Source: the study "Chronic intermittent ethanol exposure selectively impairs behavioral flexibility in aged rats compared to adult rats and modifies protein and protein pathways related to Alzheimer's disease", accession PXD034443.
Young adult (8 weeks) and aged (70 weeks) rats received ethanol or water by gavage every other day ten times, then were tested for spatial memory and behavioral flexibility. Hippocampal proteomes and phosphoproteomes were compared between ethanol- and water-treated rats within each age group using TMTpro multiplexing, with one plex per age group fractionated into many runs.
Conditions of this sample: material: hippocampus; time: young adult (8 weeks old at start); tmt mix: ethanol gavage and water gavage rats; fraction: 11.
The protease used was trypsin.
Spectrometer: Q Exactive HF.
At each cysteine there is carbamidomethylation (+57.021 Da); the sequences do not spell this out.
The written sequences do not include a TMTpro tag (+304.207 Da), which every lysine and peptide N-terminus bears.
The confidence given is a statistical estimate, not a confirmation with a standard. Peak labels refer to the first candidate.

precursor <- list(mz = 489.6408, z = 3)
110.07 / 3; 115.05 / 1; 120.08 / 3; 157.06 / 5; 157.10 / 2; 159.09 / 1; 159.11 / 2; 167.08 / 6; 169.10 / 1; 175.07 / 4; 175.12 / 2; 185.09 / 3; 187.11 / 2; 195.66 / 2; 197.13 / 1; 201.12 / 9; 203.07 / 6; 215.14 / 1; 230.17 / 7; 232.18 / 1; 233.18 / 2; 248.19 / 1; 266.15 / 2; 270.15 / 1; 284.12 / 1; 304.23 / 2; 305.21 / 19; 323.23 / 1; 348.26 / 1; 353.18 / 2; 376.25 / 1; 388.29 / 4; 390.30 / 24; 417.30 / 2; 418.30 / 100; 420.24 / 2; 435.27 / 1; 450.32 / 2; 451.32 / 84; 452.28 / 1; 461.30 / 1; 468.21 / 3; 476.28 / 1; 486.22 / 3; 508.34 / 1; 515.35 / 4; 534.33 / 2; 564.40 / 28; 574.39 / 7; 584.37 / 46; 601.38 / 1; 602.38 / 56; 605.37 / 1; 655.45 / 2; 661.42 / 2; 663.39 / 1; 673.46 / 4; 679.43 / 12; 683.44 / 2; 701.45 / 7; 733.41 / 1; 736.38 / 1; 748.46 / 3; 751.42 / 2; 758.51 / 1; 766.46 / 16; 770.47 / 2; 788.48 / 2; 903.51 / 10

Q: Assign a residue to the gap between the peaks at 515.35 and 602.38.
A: The gap is 87.03, which matches serine (S), residue mass 87.03.

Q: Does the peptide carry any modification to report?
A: No, none to report.

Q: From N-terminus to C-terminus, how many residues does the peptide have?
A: 8 residues long.

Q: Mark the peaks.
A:
| m/z | ion |
|---|---|
| 451.32 | y1 |
| 564.40 | y2 |
| 679.43 | y3 |
| 766.46 | y4 |
| 418.30 | b1 |
| 515.35 | b2 |
| 602.38 | b3 |
| 701.45 | b4 |
| 788.48 | b5 |
| 903.51 | b6 |
| 661.42 | y3-H2O |
| 748.46 | y4-H2O |
| 584.37 | b3-H2O |
| 683.44 | b4-H2O |
| 770.47 | b5-H2O |
| 390.30 | a1 |
| 574.39 | a3 |
| 673.46 | a4 |
| 157.10 | int(PS-CO) |
| 159.11 | int(SV-CO) |
| 167.08 | int(PS-H2O) |
| 169.10 | int(SV-H2O) |
| 175.07 | int(SD-CO) |
| 185.09 | int(PS) |
| 187.11 | int(SV) |
| 203.07 | int(SD) |
| 486.22 | int(PSVSD) |
| 305.21 | tag ion |

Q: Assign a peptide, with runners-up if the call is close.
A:
1. IPSVSDLK (confidence 0.99)

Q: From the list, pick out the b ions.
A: b1, b2, b3, b4, b5 and b6.

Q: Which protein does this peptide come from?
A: Elongation factor G, mitochondrial (Gfm1, Q07803), residues 274 to 281.

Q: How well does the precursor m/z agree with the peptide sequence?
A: With a calculated m/z of 489.6407, the error comes to +0.3 ppm.

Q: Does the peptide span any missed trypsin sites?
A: None.